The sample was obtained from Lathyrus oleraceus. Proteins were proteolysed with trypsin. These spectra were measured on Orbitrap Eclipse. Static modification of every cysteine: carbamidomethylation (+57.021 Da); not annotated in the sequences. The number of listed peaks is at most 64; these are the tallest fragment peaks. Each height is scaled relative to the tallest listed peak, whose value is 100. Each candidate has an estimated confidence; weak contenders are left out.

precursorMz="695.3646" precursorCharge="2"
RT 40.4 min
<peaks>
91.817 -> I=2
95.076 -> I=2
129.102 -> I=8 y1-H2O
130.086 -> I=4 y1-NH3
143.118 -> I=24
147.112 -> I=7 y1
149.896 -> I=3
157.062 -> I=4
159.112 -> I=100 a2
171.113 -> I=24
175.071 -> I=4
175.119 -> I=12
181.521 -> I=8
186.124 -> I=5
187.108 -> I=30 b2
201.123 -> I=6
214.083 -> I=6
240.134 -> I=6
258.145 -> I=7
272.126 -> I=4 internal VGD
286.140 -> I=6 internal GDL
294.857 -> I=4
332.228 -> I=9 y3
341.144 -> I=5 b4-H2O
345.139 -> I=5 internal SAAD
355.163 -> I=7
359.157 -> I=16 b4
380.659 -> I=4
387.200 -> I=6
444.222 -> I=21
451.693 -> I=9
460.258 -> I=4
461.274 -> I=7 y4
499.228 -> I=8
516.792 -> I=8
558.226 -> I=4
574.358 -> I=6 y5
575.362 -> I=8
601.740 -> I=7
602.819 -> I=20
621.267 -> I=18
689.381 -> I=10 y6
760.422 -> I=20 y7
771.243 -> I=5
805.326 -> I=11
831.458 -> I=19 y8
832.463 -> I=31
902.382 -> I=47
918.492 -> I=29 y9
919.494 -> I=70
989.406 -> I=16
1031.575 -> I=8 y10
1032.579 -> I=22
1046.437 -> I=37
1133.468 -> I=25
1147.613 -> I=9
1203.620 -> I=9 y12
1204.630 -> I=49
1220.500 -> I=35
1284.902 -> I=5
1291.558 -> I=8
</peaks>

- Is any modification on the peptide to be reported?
  None to report.

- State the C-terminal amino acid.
  Lysine, K.

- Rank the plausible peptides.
  SVGDLSAADLEGKK, probability 99%

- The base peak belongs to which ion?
  m/z 159.112 is assigned as a2, that is, the first 2 residues (SV), charge 1+, minus CO.

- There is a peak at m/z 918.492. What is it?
  At m/z 918.492 the ion is y9, which denotes the last 9 residues (SAADLEGKK), charge 1+.